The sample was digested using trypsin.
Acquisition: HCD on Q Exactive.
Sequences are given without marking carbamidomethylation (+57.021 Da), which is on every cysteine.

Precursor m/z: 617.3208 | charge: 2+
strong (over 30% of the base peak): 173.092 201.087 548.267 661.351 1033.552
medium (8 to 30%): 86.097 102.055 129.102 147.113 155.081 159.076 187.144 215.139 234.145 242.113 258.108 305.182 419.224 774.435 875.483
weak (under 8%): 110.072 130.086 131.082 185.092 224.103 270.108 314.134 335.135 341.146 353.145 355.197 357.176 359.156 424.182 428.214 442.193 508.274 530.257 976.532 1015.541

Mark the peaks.
147.113 y1; 234.145 y2; 305.182 y3; 419.224 y4; 548.267 y5; 661.351 y6; 774.435 y7; 875.483 y8; 976.532 y9; 1033.552 y10; 201.087 b2; 258.108 b3; 359.156 b4; 129.102 y1-H2O; 130.086 y1-NH3; 530.257 y5-H2O; 1015.541 y10-H2O; 508.274 y10-H2O²⁺; 341.146 b4-H2O; 442.193 b5-H2O; 173.092 a2; 131.082 internal GT-CO; 159.076 internal GT; 187.144 internal TI-CO; 215.139 internal TI; 357.176 internal IEN; 428.214 internal IENA; 86.097 L/I immonium; 102.055 E immonium

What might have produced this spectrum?
AEGTTIIENASK [very high, 99%]

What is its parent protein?
UDP-N-acetylglucosamine 1-carboxyvinyltransferase (murA, A3DHV1, Acetivibrio thermocellus), residues 177 to 188.